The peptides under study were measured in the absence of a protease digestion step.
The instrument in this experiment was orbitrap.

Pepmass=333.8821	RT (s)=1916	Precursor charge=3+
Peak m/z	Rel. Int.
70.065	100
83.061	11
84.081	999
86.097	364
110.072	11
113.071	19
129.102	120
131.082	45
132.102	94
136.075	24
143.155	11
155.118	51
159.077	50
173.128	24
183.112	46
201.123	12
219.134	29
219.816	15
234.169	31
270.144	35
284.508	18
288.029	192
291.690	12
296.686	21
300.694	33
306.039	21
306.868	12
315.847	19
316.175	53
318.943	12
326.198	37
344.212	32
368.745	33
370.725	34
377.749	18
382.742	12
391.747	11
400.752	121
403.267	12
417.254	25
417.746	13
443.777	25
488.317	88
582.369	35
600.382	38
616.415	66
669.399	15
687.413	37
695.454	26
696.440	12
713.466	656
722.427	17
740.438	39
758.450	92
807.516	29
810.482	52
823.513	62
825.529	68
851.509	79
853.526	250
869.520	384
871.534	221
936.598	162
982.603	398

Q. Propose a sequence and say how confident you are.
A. KASPKRLSL
Estimated confidence: 99%

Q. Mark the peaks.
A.
imm(P): 70.065
imm(K-NH3): 84.081
imm(L/I): 86.097
y1: 132.102
b2-NH3: 183.112
y2-H2O: 201.123
y2: 219.134
b3-NH3: 270.144
b6-NH3^2: 326.198
b7-NH3^2: 382.742
y7-H2O^2: 391.747
y7^2: 400.752
y4: 488.317
int. PKRLS: 582.369
y5: 616.415
y6-H2O: 695.454
y6-NH3: 696.440
y6: 713.466
b8-NH3: 851.509
y8-H2O: 853.526
y8: 871.534